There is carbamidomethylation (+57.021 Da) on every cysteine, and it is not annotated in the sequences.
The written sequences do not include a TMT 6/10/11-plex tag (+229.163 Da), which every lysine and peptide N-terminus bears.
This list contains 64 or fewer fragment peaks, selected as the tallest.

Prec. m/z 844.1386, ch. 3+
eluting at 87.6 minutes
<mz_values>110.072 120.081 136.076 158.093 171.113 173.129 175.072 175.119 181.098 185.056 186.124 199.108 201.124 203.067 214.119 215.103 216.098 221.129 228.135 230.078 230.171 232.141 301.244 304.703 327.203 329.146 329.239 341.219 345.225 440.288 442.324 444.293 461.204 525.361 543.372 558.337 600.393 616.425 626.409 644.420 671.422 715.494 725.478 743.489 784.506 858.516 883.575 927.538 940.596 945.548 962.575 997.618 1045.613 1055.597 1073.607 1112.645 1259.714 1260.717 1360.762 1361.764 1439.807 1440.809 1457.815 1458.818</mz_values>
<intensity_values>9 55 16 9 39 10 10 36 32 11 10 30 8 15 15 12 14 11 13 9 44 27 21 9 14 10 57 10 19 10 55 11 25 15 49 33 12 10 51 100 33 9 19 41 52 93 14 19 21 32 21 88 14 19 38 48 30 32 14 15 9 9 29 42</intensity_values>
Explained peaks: 175.119 -> y1; 232.141 -> y2; 345.225 -> y3; 444.293 -> y4; 558.337 -> y5; 671.422 -> y6; 784.506 -> y7; 883.575 -> y8; 940.596 -> y9; 997.618 -> y10; 1112.645 -> y11; 1259.714 -> y12; 1360.762 -> y13; 1457.815 -> y14; 329.239 -> b1; 442.324 -> b2; 543.372 -> b3; 644.420 -> b4; 743.489 -> b5; 858.516 -> b6; 945.548 -> b7; 1073.607 -> b8; 158.093 -> y1-NH3; 1439.807 -> y14-H2O; 525.361 -> b3-H2O; 626.409 -> b4-H2O; 725.478 -> b5-H2O; 927.538 -> b7-H2O; 1055.597 -> b8-H2O; 301.244 -> a1; 616.425 -> a4; 715.494 -> a5; 1045.613 -> a8; 171.113 -> internal LG; 173.129 -> internal TV-CO; 175.072 -> internal DS-CO; 181.098 -> internal PT-H2O; 185.056 -> internal DS-H2O; 186.124 -> internal NV-CO; 199.108 -> internal PT; 201.124 -> internal TV; 203.067 -> internal DS; 214.119 -> internal NV; 215.103 -> internal VD; 216.098 -> internal SQ; 228.135 -> internal IN; 230.078 -> internal DGG; 327.203 -> internal INV; 329.146 -> internal DGGV; 341.219 -> internal LIN; 440.288 -> internal VLIN; 461.204 -> internal PTFD; 120.081 -> imm(F); 230.171 -> cleaved tag; 1260.717 -> y12+i; 1361.764 -> y13+i; 1440.809 -> y14-H2O+i; 1458.818 -> y14+i
Leading candidate: VITTVDSQPTFDGGVLINVLGR
Reliability: confident, 99%
Chemical formula: C110[13C]4H189N28[15N]O35 | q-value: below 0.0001 | Source protein: NTF2-related export protein (Ntf-2, Q9VRD6) | Residues: 70-91 | Protein's organism: Drosophila melanogaster | Order not shown by the fragments: none

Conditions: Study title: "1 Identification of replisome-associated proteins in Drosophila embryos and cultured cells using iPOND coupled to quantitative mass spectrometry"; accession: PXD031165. Derived from Drosophila melanogaster. Recorded for this sample: extract: iPOND streptavidin pull-down of EdU-labelled nascent chromatin; multiplexed conditions: EdU pulse and thymidine chase replicates. Protease: trypsin. Fragmentation mode: HCD.